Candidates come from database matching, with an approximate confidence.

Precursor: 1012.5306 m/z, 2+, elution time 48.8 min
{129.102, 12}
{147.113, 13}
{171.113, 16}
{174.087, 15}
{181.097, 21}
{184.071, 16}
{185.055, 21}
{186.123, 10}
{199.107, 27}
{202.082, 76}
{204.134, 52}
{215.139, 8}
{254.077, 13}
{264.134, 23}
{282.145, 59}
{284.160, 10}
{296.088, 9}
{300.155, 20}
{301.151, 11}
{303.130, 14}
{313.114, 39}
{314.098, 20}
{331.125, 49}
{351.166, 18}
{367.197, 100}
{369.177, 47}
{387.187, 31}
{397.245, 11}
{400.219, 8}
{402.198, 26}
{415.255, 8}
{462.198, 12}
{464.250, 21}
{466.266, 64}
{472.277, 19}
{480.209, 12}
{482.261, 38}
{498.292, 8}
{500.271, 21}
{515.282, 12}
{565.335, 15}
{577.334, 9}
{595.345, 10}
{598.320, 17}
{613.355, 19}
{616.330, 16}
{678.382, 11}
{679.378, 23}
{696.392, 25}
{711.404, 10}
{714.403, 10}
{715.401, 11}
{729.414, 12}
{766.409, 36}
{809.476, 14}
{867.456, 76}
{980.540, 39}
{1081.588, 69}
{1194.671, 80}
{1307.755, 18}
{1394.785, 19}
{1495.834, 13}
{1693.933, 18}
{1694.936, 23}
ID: NSEPTTSILTITSNVVYGK
ID confidence: 99%
Next best: none
Cleavages seen: 16 of 18
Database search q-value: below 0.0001
Observed mass: 2023.047 Da
Assigned peaks:
ion	m/z
y3	367.197
y11	1194.671
y8	867.456
b2	202.082
y10	1081.588
y4	466.266
internal PTT-H2O	282.145
y2	204.134
b3	331.125
b3-H2O	313.114
y9	980.540
y9-NH3++	482.261
y7	766.409
internal PTTS	387.187
internal PT	199.107
internal TSNV	402.198
y16 isotope	1694.936
y6	679.378
internal PTTSI	500.271
b2-NH3	185.055
internal PT-H2O	181.097
internal PTT	300.155
b3-NH3	314.098
internal PTTSIL	613.355
y13	1394.785
y16	1693.933
y12	1307.755
b2-H2O	184.071
internal PT-CO	171.113
a2	174.087
y5	565.335
a3	303.130
y1	147.113
y14	1495.834
y1-H2O	129.102
internal SNV	301.151
y2-H2O	186.123
internal TSIL	415.255
internal SNVV	400.219
internal LT	215.139

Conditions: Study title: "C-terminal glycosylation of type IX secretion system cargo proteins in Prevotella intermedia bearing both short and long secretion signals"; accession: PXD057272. The sample was taken from Prevotella intermedia ATCC 25611 = DSM 20706. Conditions of this sample: strain: ATCC 25611; medium: brain-heart infusion and tryptic soy broth with hemin, vitamin K and cysteine; time: 24 h growth. Protein cleavage by trypsin. Mass spectrometer used: Orbitrap Fusion Lumos.